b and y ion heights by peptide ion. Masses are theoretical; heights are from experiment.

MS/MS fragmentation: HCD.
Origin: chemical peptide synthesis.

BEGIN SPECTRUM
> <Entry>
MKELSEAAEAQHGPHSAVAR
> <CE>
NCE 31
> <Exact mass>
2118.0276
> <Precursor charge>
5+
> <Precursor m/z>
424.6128
| Mass | Intensity | label |
| :--- | :--- | :--- |
| 175.119 | 496 | y1 |
| 246.156 | 119 | y2 |
| 311.167 | 107 | y9+++ |
| 320.680 | 210 | y6++ |
| 345.224 | 397 | y3 |
| 369.206 | 109 | y7++ |
| 377.532 | 248 | y11+++ |
| 397.717 | 649 | y8++ |
| 416.262 | 197 | y4 |
| 420.546 | 301 | y12+++ |
| 444.225 | 798 | y13+++ |
| 466.246 | 999 | y9++ |
| 467.904 | 223 | y14+++ |
| 503.294 | 724 | y5 |
| 530.276 | 152 | y10++ |
| 565.794 | 680 | y11++ |
| 589.301 | 169 | b5 |
| 630.316 | 662 | y12++ |
| 640.353 | 258 | y6 |
| 665.834 | 464 | y13++ |
| 701.353 | 104 | y14++ |
| 718.344 | 115 | b6 |
| 737.405 | 249 | y7 |
| 794.427 | 506 | y8 |
END SPECTRUM

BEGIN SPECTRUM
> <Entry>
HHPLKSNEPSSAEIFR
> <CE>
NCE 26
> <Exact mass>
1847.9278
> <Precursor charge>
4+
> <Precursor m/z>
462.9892
| Mass | Intensity | label |
| :--- | :--- | :--- |
| 138.066 | 9 | b2++ |
| 161.597 | 7 | y2++ |
| 175.119 | 241 | y1 |
| 218.139 | 76 | y3++ |
| 243.135 | 9 | b4++ |
| 275.125 | 541 | b2 |
| 315.163 | 26 | b8+++ |
| 318.179 | 47 | y5++ |
| 322.187 | 647 | y2 |
| 347.514 | 284 | b9+++ |
| 376.525 | 69 | b10+++ |
| 405.535 | 22 | b11+++ |
| 407.720 | 12 | b7++ |
| 435.271 | 904 | y3 |
| 453.738 | 52 | y8++ |
| 472.241 | 215 | b8++ |
| 485.262 | 95 | b4 |
| 520.767 | 41 | b9++ |
| 564.314 | 999 | y4 |
| 575.280 | 9 | y10++ |
| 607.799 | 347 | b11++ |
| 635.351 | 297 | y5 |
| 643.318 | 330 | b12++ |
| 707.839 | 215 | b13++ |
| 722.383 | 244 | y6 |
| 809.415 | 74 | y7 |
| 906.468 | 7 | y8 |
| 943.474 | 30 | b8 |
END SPECTRUM

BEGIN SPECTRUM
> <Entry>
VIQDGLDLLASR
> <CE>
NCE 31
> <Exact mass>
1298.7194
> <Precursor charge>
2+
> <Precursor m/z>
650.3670
| Mass | Intensity | label |
| :--- | :--- | :--- |
| 175.119 | 67 | y1 |
| 213.160 | 277 | b2 |
| 262.151 | 140 | y2 |
| 333.188 | 305 | y3 |
| 341.218 | 89 | b3 |
| 446.272 | 291 | y4 |
| 456.245 | 31 | b4 |
| 513.267 | 11 | b5 |
| 544.291 | 125 | y10++ |
| 559.356 | 365 | y5 |
| 600.833 | 20 | y11++ |
| 626.351 | 9 | b6 |
| 674.383 | 508 | y6 |
| 741.378 | 7 | b7 |
| 787.467 | 107 | y7 |
| 844.489 | 512 | y8 |
| 854.462 | 8 | b8 |
| 959.516 | 999 | y9 |
| 1087.574 | 692 | y10 |
| 1200.658 | 24 | y11 |
END SPECTRUM

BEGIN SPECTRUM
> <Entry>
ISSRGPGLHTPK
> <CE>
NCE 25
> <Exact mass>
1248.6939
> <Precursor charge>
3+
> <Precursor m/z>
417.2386
| Mass | Intensity | label |
| :--- | :--- | :--- |
| 147.113 | 16 | y1 |
| 201.123 | 28 | b2 |
| 241.640 | 17 | y4++ |
| 244.166 | 86 | y2 |
| 345.213 | 22 | y3 |
| 453.251 | 18 | b9++ |
| 481.780 | 10 | y9++ |
| 482.272 | 19 | y4 |
| 501.278 | 3 | b5 |
| 503.775 | 23 | b10++ |
| 525.296 | 189 | y10++ |
| 552.301 | 16 | b11++ |
| 568.812 | 999 | y11++ |
| 652.378 | 3 | y6 |
| 655.352 | 18 | b7 |
| 768.436 | 13 | b8 |
END SPECTRUM

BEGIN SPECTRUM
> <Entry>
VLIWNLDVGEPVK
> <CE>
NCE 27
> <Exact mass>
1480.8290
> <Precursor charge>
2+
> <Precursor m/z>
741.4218
| Mass | Intensity | label |
| :--- | :--- | :--- |
| 147.113 | 59 | y1 |
| 213.160 | 999 | b2 |
| 246.181 | 9 | y2 |
| 326.244 | 273 | b3 |
| 343.234 | 292 | y3 |
| 472.277 | 53 | y4 |
| 485.764 | 3 | y9++ |
| 512.323 | 82 | b4 |
| 529.298 | 202 | y5 |
| 578.803 | 108 | y10++ |
| 626.366 | 53 | b5 |
| 628.366 | 143 | y6 |
| 635.346 | 141 | y11++ |
| 691.888 | 22 | y12++ |
| 739.450 | 32 | b6 |
| 743.393 | 323 | y7 |
| 854.477 | 24 | b7 |
| 856.477 | 240 | y8 |
| 970.520 | 555 | y9 |
| 1139.609 | 39 | b10 |
| 1156.600 | 729 | y10 |
| 1269.684 | 256 | y11 |
| 1335.731 | 4 | b12 |
| 1382.768 | 17 | y12 |
END SPECTRUM

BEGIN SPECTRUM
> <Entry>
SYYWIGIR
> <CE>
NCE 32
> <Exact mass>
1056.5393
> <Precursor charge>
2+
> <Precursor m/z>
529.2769
| Mass | Intensity | label |
| :--- | :--- | :--- |
| 175.119 | 127 | y1 |
| 251.103 | 310 | b2 |
| 288.203 | 32 | y2 |
| 345.224 | 272 | y3 |
| 404.229 | 25 | y6++ |
| 414.166 | 93 | b3 |
| 458.309 | 462 | y4 |
| 600.245 | 22 | b4 |
| 644.388 | 714 | y5 |
| 807.451 | 999 | y6 |
| 970.515 | 14 | y7 |
END SPECTRUM

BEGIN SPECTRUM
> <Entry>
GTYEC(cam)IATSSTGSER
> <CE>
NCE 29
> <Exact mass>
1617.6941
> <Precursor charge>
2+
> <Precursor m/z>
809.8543
| Mass | Intensity | label |
| :--- | :--- | :--- |
| 175.119 | 56 | y1 |
| 304.162 | 13 | y2 |
| 322.140 | 40 | b3 |
| 448.209 | 64 | y9++ |
| 448.215 | 64 | y4 |
| 451.182 | 81 | b4 |
| 549.263 | 73 | y5 |
| 584.767 | 17 | y11++ |
| 611.213 | 68 | b5 |
| 636.295 | 144 | y6 |
| 723.327 | 345 | y7 |
| 730.820 | 11 | y13++ |
| 795.334 | 37 | b7 |
| 824.374 | 536 | y8 |
| 895.412 | 999 | y9 |
| 1008.496 | 336 | y10 |
| 1168.526 | 315 | y11 |
| 1297.569 | 77 | y12 |
END SPECTRUM

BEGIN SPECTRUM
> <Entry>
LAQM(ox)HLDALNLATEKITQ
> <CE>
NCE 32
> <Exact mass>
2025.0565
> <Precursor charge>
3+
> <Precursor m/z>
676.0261
| Mass | Intensity | label |
| :--- | :--- | :--- |
| 147.076 | 398 | y1 |
| 185.128 | 291 | b2 |
| 248.124 | 340 | y2 |
| 313.187 | 77 | b3 |
| 360.200 | 57 | y6++ |
| 361.208 | 19 | y3 |
| 413.200 | 199 | b7++ |
| 448.718 | 327 | b8++ |
| 460.222 | 55 | b4 |
| 489.303 | 281 | y4 |
| 505.260 | 136 | b9++ |
| 562.282 | 666 | b10++ |
| 597.281 | 129 | b5 |
| 618.346 | 283 | y5 |
| 618.824 | 225 | b11++ |
| 654.342 | 19 | b12++ |
| 710.365 | 173 | b6 |
| 719.393 | 999 | y6 |
| 790.430 | 893 | y7 |
| 825.392 | 308 | b7 |
| 833.435 | 59 | b15++ |
| 889.977 | 47 | b16++ |
| 896.429 | 934 | b8 |
| 903.515 | 175 | y8 |
| 1009.514 | 542 | b9 |
| 1017.557 | 126 | y9 |
| 1123.556 | 588 | b10 |
| 1236.641 | 46 | b11 |
| 1307.678 | 16 | b12 |
END SPECTRUM